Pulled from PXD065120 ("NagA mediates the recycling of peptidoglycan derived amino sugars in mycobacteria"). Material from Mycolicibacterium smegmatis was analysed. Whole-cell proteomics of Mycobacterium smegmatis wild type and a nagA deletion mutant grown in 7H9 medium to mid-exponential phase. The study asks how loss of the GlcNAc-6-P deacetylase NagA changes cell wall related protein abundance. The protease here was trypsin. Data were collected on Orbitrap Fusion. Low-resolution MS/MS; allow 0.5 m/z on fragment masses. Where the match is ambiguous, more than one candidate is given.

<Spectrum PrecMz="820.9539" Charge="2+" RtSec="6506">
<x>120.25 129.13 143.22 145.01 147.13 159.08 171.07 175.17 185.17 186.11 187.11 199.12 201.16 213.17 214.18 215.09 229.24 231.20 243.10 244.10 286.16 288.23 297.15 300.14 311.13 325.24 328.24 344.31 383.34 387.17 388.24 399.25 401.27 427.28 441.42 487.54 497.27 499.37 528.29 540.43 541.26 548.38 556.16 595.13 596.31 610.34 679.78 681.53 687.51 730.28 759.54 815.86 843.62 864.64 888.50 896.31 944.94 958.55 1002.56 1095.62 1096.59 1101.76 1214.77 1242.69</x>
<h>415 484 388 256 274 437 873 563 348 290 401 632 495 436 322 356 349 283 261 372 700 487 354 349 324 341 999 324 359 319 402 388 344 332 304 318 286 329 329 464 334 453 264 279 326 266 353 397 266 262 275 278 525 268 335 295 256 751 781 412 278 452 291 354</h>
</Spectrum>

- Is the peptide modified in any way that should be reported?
  No, none to report.

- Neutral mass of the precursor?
  The neutral mass is 1639.893 Da, from (m/z − 1.00728) × 2.

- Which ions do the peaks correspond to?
  m/z 175.17: y1
m/z 288.23: y2
m/z 401.27: y3
m/z 730.28: y6
m/z 843.62: y7
m/z 958.55: y8
m/z 1095.62: y9
m/z 548.38: y9++
m/z 1242.69: y10
m/z 171.07: b2
m/z 286.16: b3
m/z 399.25: b4
m/z 383.34: y3-H2O
m/z 528.29: b5-H2O
m/z 143.22: a2
m/z 120.25: Imm-F
m/z 1096.59: y9 iso1

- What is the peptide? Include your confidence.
  GIDLFHDLVETLIR (99%)